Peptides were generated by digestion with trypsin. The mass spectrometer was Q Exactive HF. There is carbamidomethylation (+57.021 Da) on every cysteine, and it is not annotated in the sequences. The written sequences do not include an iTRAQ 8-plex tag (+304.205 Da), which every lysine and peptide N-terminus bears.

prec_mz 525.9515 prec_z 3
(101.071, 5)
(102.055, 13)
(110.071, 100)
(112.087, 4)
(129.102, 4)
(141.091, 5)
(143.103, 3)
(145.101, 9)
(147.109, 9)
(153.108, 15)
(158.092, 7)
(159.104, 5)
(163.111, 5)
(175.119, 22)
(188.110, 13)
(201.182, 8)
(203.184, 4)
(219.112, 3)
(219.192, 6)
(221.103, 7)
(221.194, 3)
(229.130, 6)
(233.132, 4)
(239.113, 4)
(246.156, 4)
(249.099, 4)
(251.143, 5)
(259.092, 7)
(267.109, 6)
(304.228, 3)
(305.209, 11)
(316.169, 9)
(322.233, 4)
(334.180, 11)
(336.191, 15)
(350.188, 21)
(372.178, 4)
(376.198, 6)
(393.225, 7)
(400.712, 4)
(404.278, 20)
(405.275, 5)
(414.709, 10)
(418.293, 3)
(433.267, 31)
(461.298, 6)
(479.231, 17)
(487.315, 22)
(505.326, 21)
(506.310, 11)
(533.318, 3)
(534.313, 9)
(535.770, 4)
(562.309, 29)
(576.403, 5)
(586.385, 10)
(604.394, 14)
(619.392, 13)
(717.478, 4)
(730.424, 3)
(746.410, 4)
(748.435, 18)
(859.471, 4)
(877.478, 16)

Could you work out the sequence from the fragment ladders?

A neutral mass of 1574.833 Da follows from the precursor at m/z 525.9515 with charge 3+.

y series read C-terminus first; origin at water plus a proton (19.018):
y1 175.119: +156.101 = R
y2 246.156: +71.037 = A
y3 393.225: +147.069 = F
y4 506.310: +113.085 = L/I
y5 619.392: +113.082 = L/I
y6 748.435: +129.043 = E
y7 877.478: +129.043 = E
Going from the last y ion to the whole peptide (MH+): 698.36 = residues not identified by this step

b ladder as read from the N-terminus, with a proton (1.007) as the base:
b1 433.267: +432.260 = Q with the terminal +304.21
b2 562.309: +129.042 = E

Across the two ladders, b 562.309 to the complement of y 877.478: 137.06 = H

The spectrum is assigned to QEHEELLFAR, calculated mass 1574.836 Da. The mass differences alone cannot distinguish L from I.

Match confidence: 99%
What each peak is: 110.071 is Imm-H; 433.267 is b1; 562.309 is b2; 175.119 is y1; 350.188 is b3++; 748.435 is y6; 479.231 is b5++; 877.478 is y7; 102.055 is Imm-E; 619.392 is y5; 506.310 is y4; 414.709 is b4++; 534.313 is a2; 393.225 is y3; 259.092 is internal EE; 158.092 is y1-NH3; 229.130 is y2-NH3; 267.109 is internal EH; 376.198 is y3-NH3; 405.275 is a1; 101.071 is Imm-Q; 249.099 is internal EH-H2O; 859.471 is y7-H2O; 372.178 is internal EEL; 246.156 is y2; 239.113 is internal EH-CO; 112.087 is Imm-R-NH3; 535.770 is b6++; 730.424 is y6-H2O; 219.112 is internal FA